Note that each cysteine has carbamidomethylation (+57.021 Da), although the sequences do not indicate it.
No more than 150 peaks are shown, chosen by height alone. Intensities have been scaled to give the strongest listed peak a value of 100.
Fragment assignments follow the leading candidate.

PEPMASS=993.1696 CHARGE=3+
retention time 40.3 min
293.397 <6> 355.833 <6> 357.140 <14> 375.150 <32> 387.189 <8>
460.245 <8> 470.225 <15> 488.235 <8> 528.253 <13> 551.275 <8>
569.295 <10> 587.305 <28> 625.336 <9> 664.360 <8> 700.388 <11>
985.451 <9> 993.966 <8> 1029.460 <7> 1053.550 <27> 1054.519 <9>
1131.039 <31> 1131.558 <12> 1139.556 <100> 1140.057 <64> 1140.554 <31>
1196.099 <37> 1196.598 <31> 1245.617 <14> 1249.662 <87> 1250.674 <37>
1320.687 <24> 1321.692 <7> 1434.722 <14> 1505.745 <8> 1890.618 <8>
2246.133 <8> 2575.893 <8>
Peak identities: 357.140 [b4-H2O] | 375.150 [b4] | 387.189 [int(TGDI)] | 470.225 [b5-H2O] | 488.235 [b5] | 528.253 [y4] | 569.295 [b6-H2O] | 587.305 [b6] | 625.336 [y12^2] | 700.388 [b7] | 1053.550 [y10] | 1131.039 [y23-NH3^2] | 1139.556 [y23^2] | 1140.057 [y23^2 isotope] | 1140.554 [y23^2 2nd isotope] | 1196.099 [y24^2] | 1196.598 [y24^2 isotope] | 1245.617 [y25^2] | 1249.662 [y12] | 1250.674 [y12 isotope] | 1320.687 [y13] | 1321.692 [y13 isotope]
Peptide candidates:
  TTGDIVLPSTGEATEANAPVGGVAQIHESR: 0.90
PTMs: none
Formula: C125H205N37O47
Monoisotopic mass: 2976.4789 Da
Precursor mass error: +2.7 ppm
Intensity explained: 83%
Cleavages seen: 8 of 29
Organism: Toxoplasma gondii
Order not shown by the fragments: T1-D4, P8-N17, P19-V20, G21-I26, H27-R30

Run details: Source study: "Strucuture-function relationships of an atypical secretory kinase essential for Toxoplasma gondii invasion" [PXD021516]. Species sampled: Toxoplasma gondii GT1. Proteins were proteolysed with trypsin. The mass spectrometer was Q Exactive Plus.